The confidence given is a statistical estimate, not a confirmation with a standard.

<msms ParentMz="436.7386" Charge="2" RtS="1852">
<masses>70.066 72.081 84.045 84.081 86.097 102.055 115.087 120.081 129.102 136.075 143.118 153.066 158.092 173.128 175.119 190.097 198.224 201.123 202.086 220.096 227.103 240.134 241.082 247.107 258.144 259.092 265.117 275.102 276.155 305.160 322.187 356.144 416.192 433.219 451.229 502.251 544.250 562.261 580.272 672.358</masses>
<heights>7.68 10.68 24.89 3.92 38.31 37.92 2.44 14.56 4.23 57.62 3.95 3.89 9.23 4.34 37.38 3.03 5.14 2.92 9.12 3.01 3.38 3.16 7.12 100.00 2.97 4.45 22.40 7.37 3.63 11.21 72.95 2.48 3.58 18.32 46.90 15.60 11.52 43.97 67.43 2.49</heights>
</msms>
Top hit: LSGLPEEK, probability 0.90
PTMs: none | Molecular formula: C38H65N9O14 | Monoisotopic mass: 871.4651 Da | Explained intensity: 21% | Cleavages seen: 4 of 7 | Observed mass: 871.463 Da
Peak assignments: 70.066 imm. P, 84.045 imm. E-H2O, 84.081 imm. K-NH3, 86.097 imm. L/I, 102.055 imm. E, 129.102 y1-H2O, 173.128 a2, 201.123 b2, 240.134 b3-H2O, 258.144 b3, 276.155 y2, 502.251 y4, 672.358 y6

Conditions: This one is from Schistosoma mansoni. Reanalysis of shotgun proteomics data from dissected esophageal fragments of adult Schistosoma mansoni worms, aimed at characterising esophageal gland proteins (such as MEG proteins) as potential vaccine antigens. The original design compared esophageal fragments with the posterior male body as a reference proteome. Conditions of this sample: material: esophageal fragment of adult worm; time: adult, 45 days after mouse infection. The digesting enzyme was trypsin. Tandem mass spectra were obtained on Q Exactive HF.